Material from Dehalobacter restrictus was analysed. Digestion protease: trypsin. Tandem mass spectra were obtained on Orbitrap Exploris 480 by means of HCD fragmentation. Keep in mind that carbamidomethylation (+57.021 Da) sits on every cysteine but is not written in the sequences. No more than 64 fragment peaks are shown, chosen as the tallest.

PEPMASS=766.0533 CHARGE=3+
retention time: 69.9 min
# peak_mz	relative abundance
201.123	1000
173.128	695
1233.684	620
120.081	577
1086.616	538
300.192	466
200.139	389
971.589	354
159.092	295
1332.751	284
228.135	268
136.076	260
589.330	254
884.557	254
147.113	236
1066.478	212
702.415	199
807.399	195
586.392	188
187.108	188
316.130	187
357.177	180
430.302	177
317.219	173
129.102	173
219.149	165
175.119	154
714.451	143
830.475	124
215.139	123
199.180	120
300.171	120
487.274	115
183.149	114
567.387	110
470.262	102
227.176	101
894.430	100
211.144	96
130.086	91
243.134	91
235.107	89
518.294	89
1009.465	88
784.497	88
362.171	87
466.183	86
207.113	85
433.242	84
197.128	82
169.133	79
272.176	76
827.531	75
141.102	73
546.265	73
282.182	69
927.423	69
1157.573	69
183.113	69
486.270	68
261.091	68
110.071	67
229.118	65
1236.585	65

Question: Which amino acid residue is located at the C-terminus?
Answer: K (lysine).

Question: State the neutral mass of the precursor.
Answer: 2295.138 Da, found by subtracting 1.00728 from the m/z and multiplying the difference by 3.

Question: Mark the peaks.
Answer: [(147.11, "y(1)"), (433.24, "y(4)"), (807.40, "y(7)"), (894.43, "y(8)"), (1009.47, "y(9)"), (1066.48, "y(10)"), (1236.59, "y(12)"), (228.14, "b(2)"), (357.18, "b(3)"), (470.26, "b(4)"), (129.10, "y(1)-H2O"), (130.09, "y(1)-NH3"), (201.12, "y(2)-NH3"), (200.14, "a(2)"), (120.08, "immonium F"), (136.08, "immonium Y")]

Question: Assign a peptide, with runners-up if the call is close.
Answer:
* NIEIITQFTGLGDSPNYSQAK | 99%
Likely co-fragmented peptide: TVVFDSGLQGVIGLK, charge 2, m/z 766.94; its peaks: b(3) 300.19, y(3) 317.22, y(4) 430.30, y(6) 586.39, y(7) 714.45, y(8) 827.53, y(9) 884.56, y(10) 971.59, y(11) 1086.62, y(12) 1233.68, y(13) 1332.75